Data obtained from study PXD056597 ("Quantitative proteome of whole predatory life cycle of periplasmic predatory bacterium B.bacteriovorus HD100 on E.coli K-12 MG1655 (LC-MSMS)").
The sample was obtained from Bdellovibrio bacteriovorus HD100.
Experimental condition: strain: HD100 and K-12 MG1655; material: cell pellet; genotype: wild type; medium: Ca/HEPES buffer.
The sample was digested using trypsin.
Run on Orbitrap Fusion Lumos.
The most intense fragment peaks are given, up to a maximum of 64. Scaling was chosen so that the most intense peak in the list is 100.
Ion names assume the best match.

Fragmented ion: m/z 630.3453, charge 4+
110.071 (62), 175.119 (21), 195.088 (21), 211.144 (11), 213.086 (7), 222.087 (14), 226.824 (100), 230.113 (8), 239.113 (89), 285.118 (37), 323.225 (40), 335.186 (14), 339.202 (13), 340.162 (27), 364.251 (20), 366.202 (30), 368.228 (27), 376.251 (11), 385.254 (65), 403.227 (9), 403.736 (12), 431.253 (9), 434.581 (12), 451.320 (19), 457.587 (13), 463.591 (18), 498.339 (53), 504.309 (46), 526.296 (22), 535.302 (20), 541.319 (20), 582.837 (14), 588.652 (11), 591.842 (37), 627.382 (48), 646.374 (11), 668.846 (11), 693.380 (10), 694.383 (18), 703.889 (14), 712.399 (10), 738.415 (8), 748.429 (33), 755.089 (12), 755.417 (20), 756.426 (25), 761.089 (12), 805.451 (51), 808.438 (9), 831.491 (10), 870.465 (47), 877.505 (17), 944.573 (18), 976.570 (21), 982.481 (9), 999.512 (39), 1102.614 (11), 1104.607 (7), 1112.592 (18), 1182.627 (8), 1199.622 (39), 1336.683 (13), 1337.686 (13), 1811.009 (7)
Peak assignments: 175.12 = y1 +R | 385.25 = y3 +PL | 498.34 = y4 +L | 627.38 = y5 +E | 756.43 = y6 +E | 870.47 = y7 +N | 999.51 = y8 +E | 1112.59 = y9 +L | 1199.62 = y10 +S | 1336.68 = y11 +H | 668.85 = y11^2+ | 366.20 = b4^2+ | 535.30 = b7^2+ +PIQ | 591.84 = b8^2+ +I | 703.89 = b10^2+ +HS | 368.23 = y3-NH3 | 738.42 = y6-H2O | 982.48 = y8-NH3 | 526.30 = b7-H2O^2+ | 582.84 = b8-H2O^2+ | 211.14 = internal PI | 239.11 = internal HT | 339.20 = internal PIQ | 110.07 = immonium H | 1337.69 = y11 13C
Leading candidate: (tmtpro)-THTSPIQIHSLENEELPLR [0.99]
Molecular formula: C104[13C]7H181N29[15N]2O35 | Bond coverage: 12 of 18 | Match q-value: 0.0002 | Protein's organism: Bdellovibrio bacteriovorus | Observed mass: 2517.352 Da